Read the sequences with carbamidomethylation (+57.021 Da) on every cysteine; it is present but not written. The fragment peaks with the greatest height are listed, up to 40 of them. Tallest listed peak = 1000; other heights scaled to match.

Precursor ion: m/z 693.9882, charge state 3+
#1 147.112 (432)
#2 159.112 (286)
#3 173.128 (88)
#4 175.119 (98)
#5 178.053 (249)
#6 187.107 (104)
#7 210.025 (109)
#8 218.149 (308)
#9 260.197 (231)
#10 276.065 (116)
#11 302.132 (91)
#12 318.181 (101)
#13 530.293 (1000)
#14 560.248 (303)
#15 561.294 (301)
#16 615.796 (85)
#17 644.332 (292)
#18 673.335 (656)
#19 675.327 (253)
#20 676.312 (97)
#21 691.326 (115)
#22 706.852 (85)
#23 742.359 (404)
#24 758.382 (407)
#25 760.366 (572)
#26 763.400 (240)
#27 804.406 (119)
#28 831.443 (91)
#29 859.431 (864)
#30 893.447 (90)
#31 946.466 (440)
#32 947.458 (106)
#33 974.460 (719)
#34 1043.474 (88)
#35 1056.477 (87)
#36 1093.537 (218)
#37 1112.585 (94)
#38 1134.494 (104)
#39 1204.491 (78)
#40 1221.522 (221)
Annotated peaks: no assignments
Sequence: unidentified

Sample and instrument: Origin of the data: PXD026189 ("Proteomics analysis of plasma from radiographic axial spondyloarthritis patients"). The sample was sourced from Homo sapiens. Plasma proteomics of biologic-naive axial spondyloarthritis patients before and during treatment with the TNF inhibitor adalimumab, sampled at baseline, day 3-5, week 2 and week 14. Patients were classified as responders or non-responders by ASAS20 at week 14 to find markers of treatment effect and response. Recorded for this sample: material: depleted plasma; treatment: adalimumab; clinical group: axial spondyloarthritis, non-responder. The peptides result from digestion with trypsin. Data were collected on Q Exactive HF.